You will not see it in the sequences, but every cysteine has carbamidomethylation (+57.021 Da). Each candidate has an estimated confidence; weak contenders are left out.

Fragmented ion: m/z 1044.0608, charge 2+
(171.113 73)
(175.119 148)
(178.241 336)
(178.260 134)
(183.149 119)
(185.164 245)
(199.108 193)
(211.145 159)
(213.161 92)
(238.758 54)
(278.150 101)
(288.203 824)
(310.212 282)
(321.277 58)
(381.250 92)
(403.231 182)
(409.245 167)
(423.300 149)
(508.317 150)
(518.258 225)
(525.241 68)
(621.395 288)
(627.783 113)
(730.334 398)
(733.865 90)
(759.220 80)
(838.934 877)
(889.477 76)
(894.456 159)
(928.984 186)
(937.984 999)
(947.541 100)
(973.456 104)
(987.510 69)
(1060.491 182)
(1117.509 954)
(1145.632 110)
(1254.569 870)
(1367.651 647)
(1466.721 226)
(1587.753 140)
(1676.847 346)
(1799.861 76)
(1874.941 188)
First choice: LVPTPIVLHGSSGVPDDDIR
Estimated confidence: 99%
Matched intensity: 84%; Bonds covered: 16 of 19; Measured neutral mass: 2086.107 Da; Stretches of unproven order: S12-V14, P15-D16
Assignments:
(171.113 73) = internal PT-CO
(175.119 148) = y1
(178.241 336) = none
(178.260 134) = none
(183.149 119) = internal PI-CO
(185.164 245) = a2
(199.108 193) = internal PT
(211.145 159) = internal PI
(213.161 92) = b2
(238.758 54) = none
(278.150 101) = none
(288.203 824) = y2
(310.212 282) = b3
(321.277 58) = none
(381.250 92) = none
(403.231 182) = y3
(409.245 167) = internal PTPI
(423.300 149) = none
(508.317 150) = b5
(518.258 225) = y4
(525.241 68) = none
(621.395 288) = b6
(627.783 113) = y12(2+)
(730.334 398) = y6
(733.865 90) = y14(2+)
(759.220 80) = none
(838.934 877) = y16(2+)
(889.477 76) = none
(894.456 159) = none
(928.984 186) = y18-H2O(2+)
(937.984 999) = y18(2+)
(947.541 100) = none
(973.456 104) = y9
(987.510 69) = y19(2+)
(1060.491 182) = y10
(1117.509 954) = y11
(1145.632 110) = none
(1254.569 870) = y12
(1367.651 647) = y13
(1466.721 226) = y14
(1587.753 140) = none
(1676.847 346) = y16
(1799.861 76) = none
(1874.941 188) = y18

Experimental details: Sample organism: Moorella thermoacetica ATCC 39073. Sample conditions: strain: ATCC 39073. Protease used: trypsin. Fragmentation by HCD; spectra measured on Orbitrap Fusion Lumos.